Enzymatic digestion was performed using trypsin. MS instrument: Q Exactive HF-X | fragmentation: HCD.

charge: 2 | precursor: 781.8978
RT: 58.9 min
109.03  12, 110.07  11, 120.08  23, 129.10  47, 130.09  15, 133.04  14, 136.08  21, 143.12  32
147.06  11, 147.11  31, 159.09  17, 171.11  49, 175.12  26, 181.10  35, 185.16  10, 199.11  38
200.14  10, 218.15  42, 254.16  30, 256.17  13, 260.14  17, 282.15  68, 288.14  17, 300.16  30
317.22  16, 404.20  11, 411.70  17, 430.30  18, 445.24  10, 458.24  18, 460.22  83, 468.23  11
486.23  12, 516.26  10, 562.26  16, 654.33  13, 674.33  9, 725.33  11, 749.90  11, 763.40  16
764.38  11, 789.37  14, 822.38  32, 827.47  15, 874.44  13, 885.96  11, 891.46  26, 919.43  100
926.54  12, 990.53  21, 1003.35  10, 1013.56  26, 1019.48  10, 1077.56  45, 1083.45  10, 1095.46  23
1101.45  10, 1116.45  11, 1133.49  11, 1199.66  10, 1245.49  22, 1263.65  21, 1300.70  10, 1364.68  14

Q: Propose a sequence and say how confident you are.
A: PTTWSVQM[Oxidation]ADLVAK (prob. 99%)

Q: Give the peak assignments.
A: y1 (147.11) | y2 (218.15) | y3 (317.22) | y4 (430.30) | y7 (763.40) | y8 (891.46) | y9 (990.53) | y10 (1077.56) | y12 (1364.68) | b2 (199.11) | b3 (300.16) | b4 (486.23) | b10 (1133.49) | y1-H2O (129.10) | y1-NH3 (130.09) | y2-H2O (200.14) | y8-CH4SO (827.47) | y8-NH3 (874.44) | y10-CH4SO (1013.56) | y12-CH4SO (1300.70) | y12-NH3++ (674.33) | b2-H2O (181.10) | b3-H2O (282.15) | b4-H2O (468.23) | b6-H2O (654.33) | a2 (171.11) | parent-CH4SO++ (749.90) | internal TW-CO (260.14) | internal TW (288.14) | imm W (159.09)

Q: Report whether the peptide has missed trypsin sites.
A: The peptide contains none.

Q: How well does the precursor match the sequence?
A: Theoretical m/z 781.8978; mass error 0.0 ppm.

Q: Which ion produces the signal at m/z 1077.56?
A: The peak at m/z 1077.56 belongs to y10, i.e. the last 10 residues (SVQMADLVAK), charge 1+.